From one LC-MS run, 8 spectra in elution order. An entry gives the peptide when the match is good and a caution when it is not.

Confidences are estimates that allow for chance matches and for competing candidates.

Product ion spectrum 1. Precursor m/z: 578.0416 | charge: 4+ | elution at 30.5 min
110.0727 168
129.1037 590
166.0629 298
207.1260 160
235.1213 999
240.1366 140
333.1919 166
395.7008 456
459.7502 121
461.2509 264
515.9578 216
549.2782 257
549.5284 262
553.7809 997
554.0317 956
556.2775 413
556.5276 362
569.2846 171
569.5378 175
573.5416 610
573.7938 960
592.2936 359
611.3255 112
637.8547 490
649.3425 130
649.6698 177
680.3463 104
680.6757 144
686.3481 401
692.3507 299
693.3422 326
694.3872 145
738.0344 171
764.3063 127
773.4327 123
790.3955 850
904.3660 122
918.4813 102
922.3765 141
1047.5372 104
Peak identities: 333.1919 -> y_3; 461.2509 -> y_4; 592.2936 -> y_5; 693.3422 -> y_6; 790.3955 -> y_7; 395.7008 -> y_7²⁺; 459.7502 -> y_8²⁺; 1047.5372 -> y_9; 637.8547 -> y_11²⁺; 773.4327 -> y_14²⁺; 515.9578 -> y_14³⁺; 611.3255 -> y_17³⁺; 649.3425 -> y_18³⁺; 692.3507 -> y_19³⁺; 738.0344 -> y_20³⁺; 553.7809 -> y_20⁴⁺; 235.1213 -> b_2; 764.3063 -> b_7; 922.3765 -> b_9; 904.3660 -> b_9-H2O; 207.1260 -> a_2; 573.5416 -> parent-H2O⁴⁺; 573.7938 -> parent-NH3⁴⁺; 110.0727 -> H immonium; 554.0317 -> y_20⁴⁺ M+1
Interpretation: PHENGNN[+0.9840]GTIKVEKPTMQASR (prob. 0.55); or PHEN[+0.9840]GNNGTIKVEKPTMQASR (prob. 0.40); or PHENGN[+0.9840]NGTIKVEKPTMQASR (prob. 0.05)
The doubt is over which residue is modified.
Protein: Ras-related protein Rab-31 (RAB31, Q13636)

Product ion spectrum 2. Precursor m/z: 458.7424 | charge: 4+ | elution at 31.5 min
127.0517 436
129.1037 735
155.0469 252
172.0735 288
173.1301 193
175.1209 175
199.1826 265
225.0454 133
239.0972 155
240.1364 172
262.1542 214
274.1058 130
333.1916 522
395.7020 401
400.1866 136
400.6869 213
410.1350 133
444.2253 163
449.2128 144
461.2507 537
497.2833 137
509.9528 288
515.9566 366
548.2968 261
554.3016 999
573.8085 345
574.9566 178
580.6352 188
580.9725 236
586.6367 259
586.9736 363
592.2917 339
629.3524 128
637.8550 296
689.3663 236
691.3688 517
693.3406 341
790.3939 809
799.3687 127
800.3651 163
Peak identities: 175.1209 -> y_1; 262.1542 -> y_2; 333.1916 -> y_3; 461.2507 -> y_4; 592.2917 -> y_5; 693.3406 -> y_6; 790.3939 -> y_7; 395.7020 -> y_7²⁺; 573.8085 -> y_10²⁺; 637.8550 -> y_11²⁺; 515.9566 -> y_14³⁺; 554.3016 -> y_15³⁺; 172.0735 -> b_2; 444.2253 -> y_4-NH3; 155.0469 -> b_2-NH3; 274.1058 -> int. N[+0.9840]GT
Interpretation: GNN[+0.9840]GTIKVEKPTMQASR (prob. 0.98)
Modifications: deamidation on N3
Bond coverage: 11 of 16
Protein: Ras-related protein Rab-31 (RAB31, Q13636)
Order not fixed by the main ion series: G1-N2, G4-I6, V8-K10

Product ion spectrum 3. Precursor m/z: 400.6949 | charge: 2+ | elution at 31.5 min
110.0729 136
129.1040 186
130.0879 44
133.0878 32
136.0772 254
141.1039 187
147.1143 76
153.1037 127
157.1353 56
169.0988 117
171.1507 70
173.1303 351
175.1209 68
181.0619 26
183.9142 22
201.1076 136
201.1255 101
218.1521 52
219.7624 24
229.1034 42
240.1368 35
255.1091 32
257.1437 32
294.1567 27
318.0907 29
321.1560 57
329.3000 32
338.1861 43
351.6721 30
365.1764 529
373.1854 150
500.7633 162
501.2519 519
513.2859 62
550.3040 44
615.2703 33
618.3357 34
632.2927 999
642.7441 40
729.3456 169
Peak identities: 175.1209 -> y_1; 338.1861 -> y_2; 501.2519 -> y_3; 632.2927 -> y_4; 729.3456 -> y_5; 365.1764 -> y_5²⁺; 169.0988 -> b_2; 321.1560 -> y_2-NH3; 615.2703 -> y_4-NH3; 141.1039 -> a_2; 201.1076 -> int. PM-CO; 229.1034 -> int. PM; 136.0772 -> Y immonium
Interpretation: APMYYR (prob. 0.99)
Modifications: none
Bond coverage: 5 of 5
Order not fixed by the main ion series: none

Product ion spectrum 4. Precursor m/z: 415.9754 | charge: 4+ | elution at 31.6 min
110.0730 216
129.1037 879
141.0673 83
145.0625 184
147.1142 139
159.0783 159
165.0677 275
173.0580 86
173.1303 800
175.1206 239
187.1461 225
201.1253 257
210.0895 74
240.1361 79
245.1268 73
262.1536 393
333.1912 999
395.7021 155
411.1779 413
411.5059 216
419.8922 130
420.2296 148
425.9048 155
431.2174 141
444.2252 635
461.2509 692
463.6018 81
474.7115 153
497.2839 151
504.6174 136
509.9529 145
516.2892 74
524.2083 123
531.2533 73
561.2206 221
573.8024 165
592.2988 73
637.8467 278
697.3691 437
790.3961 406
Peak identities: 175.1206 -> y_1; 262.1536 -> y_2; 333.1912 -> y_3; 461.2509 -> y_4; 592.2988 -> y_5; 790.3961 -> y_7; 395.7021 -> y_7²⁺; 573.8024 -> y_10²⁺; 637.8467 -> y_11²⁺; 173.0580 -> b_2; 245.1268 -> y_2-NH3; 444.2252 -> y_4-NH3; 145.0625 -> a_2; 141.0673 -> int. GT-H2O; 159.0783 -> int. GT
Interpretation: N[+0.9840]GTIKVEKPTMQASR (prob. 0.99)
Modifications: deamidation on N1
Bond coverage: 9 of 14
Protein: Ras-related protein Rab-31 (RAB31, Q13636)
Order not fixed by the main ion series: N1-G2, T3-I4, V6-K8, P9-T10

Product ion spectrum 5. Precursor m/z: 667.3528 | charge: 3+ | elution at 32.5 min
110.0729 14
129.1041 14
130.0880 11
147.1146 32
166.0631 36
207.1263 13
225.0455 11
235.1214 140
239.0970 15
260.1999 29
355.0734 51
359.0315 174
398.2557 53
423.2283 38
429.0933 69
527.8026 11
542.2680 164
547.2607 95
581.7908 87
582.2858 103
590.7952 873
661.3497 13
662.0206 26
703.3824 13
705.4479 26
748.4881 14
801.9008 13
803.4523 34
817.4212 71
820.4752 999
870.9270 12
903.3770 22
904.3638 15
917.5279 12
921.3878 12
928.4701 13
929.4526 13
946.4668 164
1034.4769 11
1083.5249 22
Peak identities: 147.1146 -> y_1; 260.1999 -> y_2; 703.3824 -> y_7; 817.4212 -> y_8; 946.4668 -> y_9; 1083.5249 -> y_10; 542.2680 -> y_10²⁺; 590.7952 -> y_11²⁺; 801.9008 -> y_15²⁺; 398.2557 -> b_3; 705.4479 -> b_6; 820.4752 -> b_7; 917.5279 -> b_8; 527.8026 -> b_9²⁺; 870.9270 -> b_16²⁺; 129.1041 -> y_1-H2O; 130.0880 -> y_1-NH3; 929.4526 -> y_9-NH3; 581.7908 -> y_11-H2O²⁺; 582.2858 -> y_11-NH3²⁺; 803.4523 -> b_7-NH3; 661.3497 -> parent-H2O³⁺; 207.1263 -> int. PH-CO; 235.1214 -> int. PH; 423.2283 -> int. PPLD; 110.0729 -> H immonium
Interpretation: RQIPPLDPHENGNNGTIK (prob. 0.99)
Modifications: none
Bond coverage: 9 of 17
Protein: Ras-related protein Rab-31 (RAB31, Q13636)
Order not fixed by the main ion series: R1-I3, P4-L6, G12-T16

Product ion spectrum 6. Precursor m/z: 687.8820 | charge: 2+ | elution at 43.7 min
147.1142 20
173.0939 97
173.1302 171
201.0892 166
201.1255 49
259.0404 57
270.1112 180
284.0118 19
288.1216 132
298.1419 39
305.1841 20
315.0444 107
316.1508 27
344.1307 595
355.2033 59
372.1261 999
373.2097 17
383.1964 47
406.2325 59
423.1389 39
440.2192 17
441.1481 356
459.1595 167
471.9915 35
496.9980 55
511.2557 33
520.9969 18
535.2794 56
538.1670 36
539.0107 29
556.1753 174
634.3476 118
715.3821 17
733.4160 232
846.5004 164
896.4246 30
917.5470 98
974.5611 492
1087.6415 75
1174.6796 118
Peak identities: 147.1142 -> y_1; 305.1841 -> y_3; 406.2325 -> y_4; 535.2794 -> y_5; 634.3476 -> y_6; 733.4160 -> y_7; 846.5004 -> y_8; 917.5470 -> y_9; 974.5611 -> y_10; 1087.6415 -> y_11; 1174.6796 -> y_12; 201.0892 -> b_2; 288.1216 -> b_3; 201.1255 -> y_2-NH3; 270.1112 -> b_3-H2O; 383.1964 -> b_4-H2O; 440.2192 -> b_5-H2O; 511.2557 -> b_6-H2O; 173.0939 -> a_2
Interpretation: AESIGAIVVETSAK (prob. 0.99)
Modifications: none
Bond coverage: 11 of 13
Protein: Ras-related protein Rab-31 (RAB31, Q13636)
Order not fixed by the main ion series: A1-E2, S12-A13

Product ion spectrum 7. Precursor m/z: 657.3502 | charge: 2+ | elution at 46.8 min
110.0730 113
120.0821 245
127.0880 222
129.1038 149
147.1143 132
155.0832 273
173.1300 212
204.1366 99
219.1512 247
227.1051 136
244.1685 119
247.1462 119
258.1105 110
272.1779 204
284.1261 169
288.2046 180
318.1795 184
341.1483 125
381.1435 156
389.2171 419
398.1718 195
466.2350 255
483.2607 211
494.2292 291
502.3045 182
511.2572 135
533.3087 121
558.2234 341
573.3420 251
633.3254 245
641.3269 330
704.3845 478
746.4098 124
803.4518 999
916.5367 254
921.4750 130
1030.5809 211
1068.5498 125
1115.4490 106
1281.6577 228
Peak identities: 147.1143 -> y_1; 318.1795 -> y_3; 389.2171 -> y_4; 502.3045 -> y_5; 573.3420 -> y_6; 704.3845 -> y_7; 803.4518 -> y_8; 916.5367 -> y_9; 1030.5809 -> y_10; 155.0832 -> b_2; 284.1261 -> b_3; 398.1718 -> b_4; 511.2572 -> b_5; 129.1038 -> y_1-H2O; 381.1435 -> b_4-NH3; 494.2292 -> b_5-NH3; 127.0880 -> a_2; 483.2607 -> a_5; 227.1051 -> int. PE; 341.1483 -> int. PEN
Interpretation: GPENIVMAIAGNK (prob. 0.99)
Modifications: none
Bond coverage: 10 of 12
Protein: Ras-related protein Rab-31 (RAB31, Q13636)
Order not fixed by the main ion series: G1-P2, G11-N12

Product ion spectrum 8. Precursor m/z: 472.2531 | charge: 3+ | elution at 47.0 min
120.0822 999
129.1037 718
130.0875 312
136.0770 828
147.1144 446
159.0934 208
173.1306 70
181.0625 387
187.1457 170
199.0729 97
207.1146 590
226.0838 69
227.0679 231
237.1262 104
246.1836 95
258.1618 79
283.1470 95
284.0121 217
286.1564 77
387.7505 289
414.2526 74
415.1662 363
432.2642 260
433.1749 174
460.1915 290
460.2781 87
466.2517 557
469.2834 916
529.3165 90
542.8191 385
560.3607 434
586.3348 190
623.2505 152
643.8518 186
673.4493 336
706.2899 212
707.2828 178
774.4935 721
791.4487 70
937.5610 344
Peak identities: 432.2642 -> y_3; 560.3607 -> y_4; 673.4493 -> y_5; 774.4935 -> y_6; 387.7505 -> y_6²⁺; 937.5610 -> y_7; 469.2834 -> y_7²⁺; 542.8191 -> y_8²⁺; 586.3348 -> y_9²⁺; 643.8518 -> y_10²⁺; 286.1564 -> y_2-H2O; 414.2526 -> y_3-H2O; 460.2781 -> y_7-H2O²⁺; 226.0838 -> b_2-H2O; 227.0679 -> b_2-NH3; 460.1915 -> b_4-H2O; 623.2505 -> b_5-H2O; 466.2517 -> parent-H2O³⁺; 120.0822 -> F immonium; 136.0770 -> Y immonium; 159.0934 -> W immonium
Interpretation: QDSFYTLKKWV (prob. 0.99)
Modifications: none
Bond coverage: 8 of 10
Protein: Ras-related protein Rab-31 (RAB31, Q13636)
Order not fixed by the main ion series: K9-V11

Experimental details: Species: Homo sapiens. The technique used to fragment the peptides was HCD.